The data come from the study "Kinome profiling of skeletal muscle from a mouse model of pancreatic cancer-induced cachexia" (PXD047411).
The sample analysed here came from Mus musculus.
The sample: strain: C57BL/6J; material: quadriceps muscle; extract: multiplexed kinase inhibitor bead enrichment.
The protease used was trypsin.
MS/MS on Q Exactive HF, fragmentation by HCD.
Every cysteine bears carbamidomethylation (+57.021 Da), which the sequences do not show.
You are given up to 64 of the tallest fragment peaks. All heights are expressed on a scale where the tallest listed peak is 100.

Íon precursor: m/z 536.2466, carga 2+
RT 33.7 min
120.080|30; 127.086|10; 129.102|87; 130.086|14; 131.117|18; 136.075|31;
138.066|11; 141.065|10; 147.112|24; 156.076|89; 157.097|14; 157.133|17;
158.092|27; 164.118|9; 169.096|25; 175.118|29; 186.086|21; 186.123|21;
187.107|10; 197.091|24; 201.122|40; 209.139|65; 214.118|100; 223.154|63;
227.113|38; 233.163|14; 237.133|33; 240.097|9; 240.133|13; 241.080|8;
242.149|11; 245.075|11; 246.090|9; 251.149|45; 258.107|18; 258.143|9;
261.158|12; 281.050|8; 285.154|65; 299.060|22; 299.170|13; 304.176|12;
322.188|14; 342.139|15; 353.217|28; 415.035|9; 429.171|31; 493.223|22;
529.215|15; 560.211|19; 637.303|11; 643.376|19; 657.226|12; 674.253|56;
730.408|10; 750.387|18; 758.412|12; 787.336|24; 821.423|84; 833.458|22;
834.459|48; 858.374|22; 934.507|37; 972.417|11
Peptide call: VNAINMSDAH
Conf.: 99%
Chemical formula: C43H70N14O16S; Error: -2.7 ppm; Share of listed intensity explained: 33%; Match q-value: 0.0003; From protein: Nebulin (Neb, A0A571BF58); Taxon: Mus musculus; Measured neutral mass: 1070.479 Da; Termini: one end was not made by the enzyme
Matched peaks: 138.066 = y_1-H2O, 156.076 = y_1, 186.123 = a_2, 197.091 = b_2-NH3, 214.118 = b_2, 227.113 = y_2, 285.154 = b_3, 299.170 = int(NAI), 342.139 = y_3, 429.171 = y_4, 560.211 = y_5, 657.226 = y_6-NH3, 674.253 = y_6, 787.336 = y_7, 858.374 = y_8, 972.417 = y_9